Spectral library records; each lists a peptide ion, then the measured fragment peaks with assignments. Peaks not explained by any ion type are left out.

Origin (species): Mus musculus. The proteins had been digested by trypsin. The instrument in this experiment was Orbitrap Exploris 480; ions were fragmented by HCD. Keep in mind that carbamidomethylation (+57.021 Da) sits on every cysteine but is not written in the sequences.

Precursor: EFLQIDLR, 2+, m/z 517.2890
120.081 (100) (immonium F)
175.119 (10) (y1)
201.124 (20) (ID-CO internal)
229.119 (18) (ID internal)
242.151 (9) (LQ internal)
249.123 (30) (a2)
259.108 (8) (b2-H2O)
277.119 (18) (b2)
288.204 (54) (y2)
403.233 (24) (y3)
627.351 (23) (y5-NH3)
644.373 (41) (y5)
757.457 (30) (y6)
Probability correct: 98%